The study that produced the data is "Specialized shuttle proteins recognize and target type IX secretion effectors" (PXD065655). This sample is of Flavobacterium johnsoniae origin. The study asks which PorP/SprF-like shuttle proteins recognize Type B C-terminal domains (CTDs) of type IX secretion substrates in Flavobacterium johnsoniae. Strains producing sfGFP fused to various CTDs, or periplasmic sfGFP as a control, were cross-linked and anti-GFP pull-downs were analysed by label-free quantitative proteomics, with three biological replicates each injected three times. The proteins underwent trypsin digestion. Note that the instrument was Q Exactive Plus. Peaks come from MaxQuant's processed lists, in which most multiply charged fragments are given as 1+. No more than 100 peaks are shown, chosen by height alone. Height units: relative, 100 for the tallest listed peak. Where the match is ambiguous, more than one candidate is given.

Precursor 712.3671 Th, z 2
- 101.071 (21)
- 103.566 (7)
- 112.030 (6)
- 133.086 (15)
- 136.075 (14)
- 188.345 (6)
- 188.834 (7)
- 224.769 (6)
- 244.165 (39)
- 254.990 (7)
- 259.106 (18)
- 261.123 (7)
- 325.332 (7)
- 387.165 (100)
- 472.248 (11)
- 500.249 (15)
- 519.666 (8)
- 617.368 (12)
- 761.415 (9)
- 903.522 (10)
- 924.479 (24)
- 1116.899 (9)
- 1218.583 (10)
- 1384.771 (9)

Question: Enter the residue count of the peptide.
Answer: Number of residues: 12.

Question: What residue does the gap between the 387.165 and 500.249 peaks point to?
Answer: That is a gap of 113.084, so it matches leucine or isoleucine (L/I) (residue mass 113.084).

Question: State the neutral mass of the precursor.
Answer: Take the m/z, subtract 1.00728, multiply what remains by 2, and you get 1422.720 Da.

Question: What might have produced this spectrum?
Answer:
#1 [Gln->pyro-Glu]-QFQIYGSPYLPK (confidence 0.99)

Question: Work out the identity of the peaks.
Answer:
immonium Q: 101.071
immonium Y: 136.075
y2: 244.165
b2: 259.106
int. PY: 261.123
b3: 387.165
b4: 500.249
y5: 617.368
y7: 761.415
y8: 924.479